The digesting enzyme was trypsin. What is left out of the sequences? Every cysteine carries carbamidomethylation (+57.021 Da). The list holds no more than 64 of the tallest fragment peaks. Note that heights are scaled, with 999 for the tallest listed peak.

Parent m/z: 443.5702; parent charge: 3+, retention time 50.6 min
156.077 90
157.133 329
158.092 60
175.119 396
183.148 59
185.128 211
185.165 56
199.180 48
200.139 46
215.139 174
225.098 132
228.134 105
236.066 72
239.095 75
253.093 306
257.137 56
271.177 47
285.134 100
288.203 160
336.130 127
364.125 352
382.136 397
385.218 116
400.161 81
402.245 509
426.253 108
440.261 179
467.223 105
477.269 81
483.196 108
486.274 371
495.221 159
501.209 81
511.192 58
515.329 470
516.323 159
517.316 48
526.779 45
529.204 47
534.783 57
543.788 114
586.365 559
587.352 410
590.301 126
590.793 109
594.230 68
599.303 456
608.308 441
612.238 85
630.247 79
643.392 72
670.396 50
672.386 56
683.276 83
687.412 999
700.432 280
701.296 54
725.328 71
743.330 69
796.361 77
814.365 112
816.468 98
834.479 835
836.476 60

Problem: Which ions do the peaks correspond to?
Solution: 175.119: y1 +R | 288.203: y2 +L | 402.245: y3 +N | 515.329: y4 +L | 586.365: y5 +A | 687.412: y6 +T | 834.479: y7 +F | 486.274: y8 2+ +H | 543.788: y9 2+ +D | 608.308: y10 2+ +E | 495.221: b4 | 743.330: b6 +FT | 814.365: b7 +A | 158.092: y1-NH3 | 271.177: y2-NH3 | 385.218: y3-NH3 | 816.468: y7-H2O | 477.269: y8-H2O 2+ | 534.783: y9-H2O 2+ | 599.303: y10-H2O 2+ | 725.328: b6-H2O | 796.361: b7-H2O | 215.139: a2 | 467.223: a4 | 157.133: internal-AL-CO | 185.128: internal-AL | 200.139: internal-LN-CO | 225.098: internal-DH-CO | 228.134: internal-LN | 253.093: internal-DH | 257.137: internal-HF-CO | 285.134: internal-HF | 364.125: internal-EDH-H2O | 382.136: internal-EDH | 400.161: internal-DHF | 501.209: internal-DHFT | 529.204: internal-EDHF

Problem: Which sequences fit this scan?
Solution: IEDHFTALNLR 0.99

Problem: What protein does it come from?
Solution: Paired amphipathic helix protein Sin3-like 2 (SNL2, Q9LFQ3), residues 565 to 575; it is shared, with other genes numbering 8.

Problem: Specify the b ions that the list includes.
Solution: b4, b6 and b7.

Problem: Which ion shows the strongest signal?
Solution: m/z 687.412, ion y6, the last 6 residues (TALNLR), charge 1+.

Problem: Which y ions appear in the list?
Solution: y1, y2, y3, y4, y5, y6, y7, y8, y9 and y10.